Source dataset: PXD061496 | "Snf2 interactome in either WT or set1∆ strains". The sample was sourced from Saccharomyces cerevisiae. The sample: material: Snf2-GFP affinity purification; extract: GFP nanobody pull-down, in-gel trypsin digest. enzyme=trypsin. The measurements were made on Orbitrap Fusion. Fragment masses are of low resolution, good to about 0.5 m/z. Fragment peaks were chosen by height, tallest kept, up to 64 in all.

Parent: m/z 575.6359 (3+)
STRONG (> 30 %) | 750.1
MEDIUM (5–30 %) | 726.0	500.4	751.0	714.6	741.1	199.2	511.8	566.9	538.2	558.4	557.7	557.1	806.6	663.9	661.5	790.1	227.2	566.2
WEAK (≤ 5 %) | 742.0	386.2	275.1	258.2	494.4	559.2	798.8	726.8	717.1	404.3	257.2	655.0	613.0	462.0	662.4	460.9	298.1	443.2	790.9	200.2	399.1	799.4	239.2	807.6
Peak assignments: a2 = 199.2, b2 = 227.2, y2-H2O = 257.2, y2-NH3 = 258.2, y2 = 275.1, y3-H2O = 386.2, y3 = 404.3, y12³⁺ = 500.4, y13³⁺ = 538.2, y9-H2O²⁺ = 557.7, y9²⁺ = 566.9, b11²⁺ = 661.5, y10²⁺ = 663.9, y11²⁺ = 714.6, b12²⁺ = 726.0, y12-H2O²⁺ = 741.1, y12²⁺ = 750.1, b13²⁺ = 790.1, y13²⁺ = 806.6
Ranking:
  LIATH[Carbamidomethyl]TNLERDEQK | 45%
  LIATHTNLERD[Carbamidomethyl]EQK | 15%
  LIATHTNLE[Carbamidomethyl]RDEQK | 5%
  another sequence or form | 35%
The peaks do not settle the modification site.